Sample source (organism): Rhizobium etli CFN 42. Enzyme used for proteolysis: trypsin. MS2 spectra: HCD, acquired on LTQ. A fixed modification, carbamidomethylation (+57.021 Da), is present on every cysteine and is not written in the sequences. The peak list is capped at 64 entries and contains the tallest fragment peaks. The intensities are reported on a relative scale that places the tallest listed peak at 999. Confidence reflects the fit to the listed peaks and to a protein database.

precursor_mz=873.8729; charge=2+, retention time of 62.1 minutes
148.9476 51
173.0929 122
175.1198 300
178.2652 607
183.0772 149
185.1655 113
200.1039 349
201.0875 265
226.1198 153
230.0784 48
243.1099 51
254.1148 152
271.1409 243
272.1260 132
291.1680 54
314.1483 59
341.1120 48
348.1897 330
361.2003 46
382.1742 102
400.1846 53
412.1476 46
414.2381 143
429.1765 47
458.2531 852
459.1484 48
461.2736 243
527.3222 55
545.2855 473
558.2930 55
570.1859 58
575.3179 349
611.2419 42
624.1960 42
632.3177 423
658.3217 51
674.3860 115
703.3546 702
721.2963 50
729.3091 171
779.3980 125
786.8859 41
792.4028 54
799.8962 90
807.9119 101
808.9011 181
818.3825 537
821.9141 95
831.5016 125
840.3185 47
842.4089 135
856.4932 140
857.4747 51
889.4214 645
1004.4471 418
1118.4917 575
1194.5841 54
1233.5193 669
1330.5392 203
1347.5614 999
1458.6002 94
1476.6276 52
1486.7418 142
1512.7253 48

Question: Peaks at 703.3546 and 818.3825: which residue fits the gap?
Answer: The separation is 115.0279, consistent with aspartate (D) at residue mass 115.0269.

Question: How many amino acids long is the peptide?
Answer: Residues: 16.

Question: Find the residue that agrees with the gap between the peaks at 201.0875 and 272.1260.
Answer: The spacing of 71.0385 matches alanine (A), whose residue mass is 71.0371.

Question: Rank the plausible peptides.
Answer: EAAQNDNDADASSPWR - almost certain

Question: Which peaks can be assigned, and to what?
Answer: a2 = 173.0929; y1 = 175.1198; b2-H2O = 183.0772; internal AQ = 200.1039; b2 = 201.0875; internal ND = 230.0784; internal QN = 243.1099; b3-H2O = 254.1148; internal AAQ = 271.1409; b3 = 272.1260; internal AQN = 314.1483; y2 = 361.2003; b4-H2O = 382.1742; b4 = 400.1846; internal AQND = 429.1765; y3 = 458.2531; internal NDND = 459.1484; y4 = 545.2855; b6-H2O = 611.2419; y5 = 632.3177; y6 = 703.3546; y13-H2O²⁺ = 729.3091; y7 = 818.3825; b8-H2O = 840.3185; y8 = 889.4214; y9 = 1004.4471; y10 = 1118.4917; y11 = 1233.5193; y12-NH3 = 1330.5392; y12 = 1347.5614; y13-NH3 = 1458.6002

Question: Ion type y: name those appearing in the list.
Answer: y1, y2, y3, y4, y5, y6, y7, y8, y9, y10, y11 and y12.

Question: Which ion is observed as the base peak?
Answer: The ion observed at m/z 1347.5614 is y12. It represents the last 12 residues (NDNDADASSPWR), charge 1+.

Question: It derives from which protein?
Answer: Uncharacterized protein (RHE_CH01015, Q2KBG1), residues 71 to 86.

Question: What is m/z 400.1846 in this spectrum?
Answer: m/z 400.1846 is due to b4, that is, the first 4 residues (EAAQ), charge 1+.